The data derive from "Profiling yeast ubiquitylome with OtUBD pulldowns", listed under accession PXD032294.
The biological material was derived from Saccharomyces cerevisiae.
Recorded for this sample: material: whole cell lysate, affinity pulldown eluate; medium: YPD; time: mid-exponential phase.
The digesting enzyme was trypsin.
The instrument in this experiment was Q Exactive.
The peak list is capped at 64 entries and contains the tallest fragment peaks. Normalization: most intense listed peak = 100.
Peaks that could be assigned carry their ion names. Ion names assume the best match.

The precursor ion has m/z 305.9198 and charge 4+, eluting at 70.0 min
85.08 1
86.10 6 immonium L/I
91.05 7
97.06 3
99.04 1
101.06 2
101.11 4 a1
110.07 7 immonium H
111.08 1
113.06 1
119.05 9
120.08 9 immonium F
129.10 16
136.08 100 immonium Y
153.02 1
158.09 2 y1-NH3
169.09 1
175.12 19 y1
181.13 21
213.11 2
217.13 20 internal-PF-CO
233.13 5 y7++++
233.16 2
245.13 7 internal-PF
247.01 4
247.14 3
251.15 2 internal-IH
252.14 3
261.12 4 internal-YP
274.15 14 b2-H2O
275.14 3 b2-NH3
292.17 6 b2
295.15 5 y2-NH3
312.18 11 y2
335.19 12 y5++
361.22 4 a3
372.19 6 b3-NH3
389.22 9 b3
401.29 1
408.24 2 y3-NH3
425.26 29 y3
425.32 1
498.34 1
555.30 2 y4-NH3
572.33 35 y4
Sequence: KYPYPFIHR
Match probability: 99%
Mods: none
Elemental formula: C61H85N15O12
Monoisotopic mass: 1219.6502 Da
Error: -0.1 ppm
Intensity explained: 80%
Bond coverage: 7 of 8
Precursor neutral mass: 1219.650 Da